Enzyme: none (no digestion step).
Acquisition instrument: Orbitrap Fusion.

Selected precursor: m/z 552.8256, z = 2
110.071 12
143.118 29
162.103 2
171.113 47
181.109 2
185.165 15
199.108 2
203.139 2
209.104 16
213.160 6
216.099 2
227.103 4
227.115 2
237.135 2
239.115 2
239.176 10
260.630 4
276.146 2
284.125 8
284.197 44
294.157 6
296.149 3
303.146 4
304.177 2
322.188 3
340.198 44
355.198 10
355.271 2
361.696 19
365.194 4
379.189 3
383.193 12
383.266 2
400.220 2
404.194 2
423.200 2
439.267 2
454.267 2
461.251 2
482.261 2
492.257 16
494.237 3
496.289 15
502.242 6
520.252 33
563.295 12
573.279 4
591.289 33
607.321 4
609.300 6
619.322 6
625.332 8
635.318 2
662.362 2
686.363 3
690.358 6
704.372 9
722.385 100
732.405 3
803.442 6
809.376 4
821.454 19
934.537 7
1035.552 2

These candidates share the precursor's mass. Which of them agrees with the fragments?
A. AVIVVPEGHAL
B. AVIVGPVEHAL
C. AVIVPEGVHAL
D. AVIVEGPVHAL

Option C. Number of matched b and y ions: 9 for A, 9 for B, 12 for C and 10 for D.

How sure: 99%
Labelled peaks: 722.385 is y7, 171.113 is b2, 284.197 is b3, 340.198 is y3, 520.252 is int(PEGVH), 591.289 is int(PEGVHA), 143.118 is a2, 821.454 is y8, 361.696 is y7 2+, 209.104 is int(HA), 185.165 is int(VI-CO), 496.289 is y5, 383.193 is int(VPEG), 110.071 is immonium H, 704.372 is y7-H2O, 284.125 is int(PEG), 625.332 is y6, 934.537 is y9, 213.160 is int(VI), 294.157 is int(GVH), 803.442 is y8-H2O, 365.194 is int(GVHA), 227.103 is int(PE), 607.321 is y6-H2O, 322.188 is y3-H2O, 423.200 is int(EGVH), 237.135 is int(VH), 199.108 is int(PE-CO), 439.267 is y4, 181.109 is int(HA-CO), 383.266 is b4, 355.271 is a4, 203.139 is y2